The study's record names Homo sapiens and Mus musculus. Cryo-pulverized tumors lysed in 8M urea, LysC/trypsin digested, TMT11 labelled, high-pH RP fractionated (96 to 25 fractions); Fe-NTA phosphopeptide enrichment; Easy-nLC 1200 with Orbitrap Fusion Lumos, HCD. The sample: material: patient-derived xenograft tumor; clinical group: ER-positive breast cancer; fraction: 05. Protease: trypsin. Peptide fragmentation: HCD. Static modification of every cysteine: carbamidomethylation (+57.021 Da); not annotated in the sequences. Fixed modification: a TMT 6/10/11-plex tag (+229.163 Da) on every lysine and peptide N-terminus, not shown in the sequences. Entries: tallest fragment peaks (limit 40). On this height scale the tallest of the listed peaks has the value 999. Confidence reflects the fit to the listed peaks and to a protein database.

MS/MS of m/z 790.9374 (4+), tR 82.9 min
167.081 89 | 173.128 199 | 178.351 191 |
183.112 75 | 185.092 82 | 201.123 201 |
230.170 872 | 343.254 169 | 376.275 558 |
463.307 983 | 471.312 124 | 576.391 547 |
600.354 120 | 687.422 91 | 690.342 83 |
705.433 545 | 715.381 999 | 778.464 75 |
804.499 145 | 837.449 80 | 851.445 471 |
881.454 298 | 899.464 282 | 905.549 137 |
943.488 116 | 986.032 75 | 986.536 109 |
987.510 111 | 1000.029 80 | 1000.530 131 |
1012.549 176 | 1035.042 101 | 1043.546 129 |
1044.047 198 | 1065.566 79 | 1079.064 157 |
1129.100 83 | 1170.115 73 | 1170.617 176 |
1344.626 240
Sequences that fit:
* IQEDPSLCGDKPSISAVTVELSK	99%
Mods: only the fixed ones
Monoisotopic mass: 3159.7306 Da
Explained intensity: 92%
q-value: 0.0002
Species: Homo sapiens
Measured neutral mass: 3159.720 Da
Peak labels:
| m/z | ion |
|---|---|
| 376.275 | y1 |
| 463.307 | y2 |
| 576.391 | y3 |
| 705.433 | y4 |
| 804.499 | y5 |
| 905.549 | y6 |
| 343.254 | b1 |
| 471.312 | b2 |
| 600.354 | b3 |
| 715.381 | b4 |
| 899.464 | b6 |
| 1012.549 | b7 |
| 1344.626 | b10 |
| 851.445 | b11++ |
| 943.488 | b13++ |
| 1000.029 | b14++ |
| 1043.546 | b15++ |
| 1079.064 | b16++ |
| 687.422 | y4-H2O |
| 881.454 | b6-H2O |
| 1035.042 | b15-NH3++ |
| 1170.115 | b18-H2O++ |
| 1170.617 | b18-NH3++ |
| 167.081 | internal-PS-H2O |
| 173.128 | internal-SL-CO |
| 183.112 | internal-SL-H2O |
| 185.092 | internal-PS |
| 201.123 | internal-SL |
| 690.342 | internal-CGDK |
| 230.170 | cleaved tag |
| 1000.530 | b14++ iso1 |
| 1044.047 | b15++ iso1 |